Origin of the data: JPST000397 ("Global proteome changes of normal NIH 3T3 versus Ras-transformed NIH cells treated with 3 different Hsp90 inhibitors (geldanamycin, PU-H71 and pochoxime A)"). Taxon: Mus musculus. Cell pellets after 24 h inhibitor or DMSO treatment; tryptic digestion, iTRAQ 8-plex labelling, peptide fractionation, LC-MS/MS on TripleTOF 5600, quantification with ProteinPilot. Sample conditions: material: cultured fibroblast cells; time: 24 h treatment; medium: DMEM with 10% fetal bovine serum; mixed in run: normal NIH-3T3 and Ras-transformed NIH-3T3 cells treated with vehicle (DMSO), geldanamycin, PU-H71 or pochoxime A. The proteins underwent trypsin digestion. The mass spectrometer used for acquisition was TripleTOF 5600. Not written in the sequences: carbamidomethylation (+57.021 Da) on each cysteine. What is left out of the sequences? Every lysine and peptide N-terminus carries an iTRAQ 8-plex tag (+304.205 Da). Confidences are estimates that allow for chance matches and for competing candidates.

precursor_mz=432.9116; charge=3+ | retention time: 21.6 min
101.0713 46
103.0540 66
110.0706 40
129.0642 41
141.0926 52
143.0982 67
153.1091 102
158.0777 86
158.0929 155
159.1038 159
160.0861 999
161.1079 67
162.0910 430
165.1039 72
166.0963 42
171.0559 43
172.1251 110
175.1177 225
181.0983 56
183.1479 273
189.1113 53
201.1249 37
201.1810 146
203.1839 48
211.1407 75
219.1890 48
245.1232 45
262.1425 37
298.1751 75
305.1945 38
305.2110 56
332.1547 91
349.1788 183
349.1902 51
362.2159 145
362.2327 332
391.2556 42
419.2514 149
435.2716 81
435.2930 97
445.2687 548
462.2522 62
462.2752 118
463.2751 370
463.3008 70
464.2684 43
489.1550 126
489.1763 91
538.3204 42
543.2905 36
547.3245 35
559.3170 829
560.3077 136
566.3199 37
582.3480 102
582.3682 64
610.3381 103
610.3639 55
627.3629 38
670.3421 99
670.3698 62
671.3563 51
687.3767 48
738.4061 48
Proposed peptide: GTFQPLSSR (0.99)
Mods: only the fixed ones | Protein match: WD repeat-containing protein 46 (Wdr46, Q9Z0H1) | Location: 389-397
Peaks accounted for:
101.0713 46 Imm-Q
103.0540 66 unassigned
110.0706 40 unassigned
129.0642 41 unassigned
141.0926 52 unassigned
143.0982 67 unassigned
153.1091 102 unassigned
158.0777 86 unassigned
158.0929 155 y1-NH3+
159.1038 159 unassigned
160.0861 999 unassigned
161.1079 67 unassigned
162.0910 430 unassigned
165.1039 72 unassigned
166.0963 42 unassigned
171.0559 43 unassigned
172.1251 110 unassigned
175.1177 225 y1+
181.0983 56 unassigned
183.1479 273 unassigned
189.1113 53 unassigned
201.1249 37 unassigned
201.1810 146 unassigned
203.1839 48 unassigned
211.1407 75 unassigned
219.1890 48 unassigned
245.1232 45 y2-NH3+
262.1425 37 unassigned
298.1751 75 int PLS
305.1945 38 unassigned
305.2110 56 cleaved tag
332.1547 91 y3-NH3+
349.1788 183 y3+
349.1902 51 unassigned
362.2159 145 unassigned
362.2327 332 b1+
391.2556 42 unassigned
419.2514 149 unassigned
435.2716 81 unassigned
435.2930 97 unassigned
445.2687 548 b2-H2O+
462.2522 62 unassigned
462.2752 118 unassigned
463.2751 370 b2+
463.3008 70 unassigned
464.2684 43 unassigned
489.1550 126 unassigned
489.1763 91 unassigned
538.3204 42 unassigned
543.2905 36 unassigned
547.3245 35 unassigned
559.3170 829 y5+
560.3077 136 unassigned
566.3199 37 unassigned
582.3480 102 a3+
582.3682 64 unassigned
610.3381 103 b3+
610.3639 55 unassigned
627.3629 38 unassigned
670.3421 99 y6-NH3+
670.3698 62 unassigned
671.3563 51 unassigned
687.3767 48 y6+
738.4061 48 b4+